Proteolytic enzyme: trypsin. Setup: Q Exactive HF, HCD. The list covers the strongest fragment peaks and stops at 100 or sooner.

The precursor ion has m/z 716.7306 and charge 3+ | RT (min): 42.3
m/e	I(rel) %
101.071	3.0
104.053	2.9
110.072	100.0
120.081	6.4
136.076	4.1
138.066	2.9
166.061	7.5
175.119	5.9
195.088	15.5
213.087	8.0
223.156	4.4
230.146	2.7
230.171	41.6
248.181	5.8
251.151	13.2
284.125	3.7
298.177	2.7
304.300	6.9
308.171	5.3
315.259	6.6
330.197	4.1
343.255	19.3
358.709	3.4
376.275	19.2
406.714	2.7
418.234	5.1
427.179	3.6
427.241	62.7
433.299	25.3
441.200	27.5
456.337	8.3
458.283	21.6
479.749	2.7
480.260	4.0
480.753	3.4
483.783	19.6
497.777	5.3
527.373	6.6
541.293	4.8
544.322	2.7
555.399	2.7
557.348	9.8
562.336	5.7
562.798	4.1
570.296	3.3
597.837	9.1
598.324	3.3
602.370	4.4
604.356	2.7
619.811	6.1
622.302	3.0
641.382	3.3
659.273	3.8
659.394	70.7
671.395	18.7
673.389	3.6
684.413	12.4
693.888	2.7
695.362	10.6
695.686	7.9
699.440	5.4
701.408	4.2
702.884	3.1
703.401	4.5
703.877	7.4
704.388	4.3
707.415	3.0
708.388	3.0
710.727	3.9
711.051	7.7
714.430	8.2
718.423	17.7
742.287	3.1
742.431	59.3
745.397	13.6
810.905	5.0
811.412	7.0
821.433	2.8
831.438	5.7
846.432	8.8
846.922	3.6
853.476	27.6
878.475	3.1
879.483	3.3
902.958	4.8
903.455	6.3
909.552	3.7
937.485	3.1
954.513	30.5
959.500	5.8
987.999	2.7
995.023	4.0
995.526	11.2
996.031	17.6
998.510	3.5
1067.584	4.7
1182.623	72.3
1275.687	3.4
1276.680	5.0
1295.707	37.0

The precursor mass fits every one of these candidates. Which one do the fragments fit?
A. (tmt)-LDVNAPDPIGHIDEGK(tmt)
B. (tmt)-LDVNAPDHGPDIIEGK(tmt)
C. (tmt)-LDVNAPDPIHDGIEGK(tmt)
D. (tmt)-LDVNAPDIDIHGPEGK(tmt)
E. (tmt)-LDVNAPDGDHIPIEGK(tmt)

The answer is D, (tmt)-LDVNAPDIDIHGPEGK(tmt).

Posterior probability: 99%
Peak assignments:
110.072: imm(H)
195.088: int(HG)
213.087: int(PD)
223.156: int(IH-CO)
230.171: intact tag
251.151: int(IH)
284.125: int(APD)
308.171: int(IHG)
315.259: a1
330.197: y4^2+
343.255: b1
358.709: y5^2+
376.275: y1
418.234: y6-H2O^2+
427.241: y6^2+
433.299: y2
441.200: int(PDID)
458.283: b2
483.783: y7^2+
541.293: y8^2+
544.322: y3-H2O
557.348: b3
562.336: y3
597.837: y9^2+
641.382: y4-H2O
659.394: y4
671.395: b4
695.362: y11-NH3^2+
703.877: y11^2+
710.727: precursor-H2O^3+
711.051: precursor-NH3^3+
742.431: b5
745.397: b12^2+
853.476: y6
903.455: y15^2+
937.485: b7-NH3
954.513: b7
1067.584: b8
1182.623: b9
1295.707: b10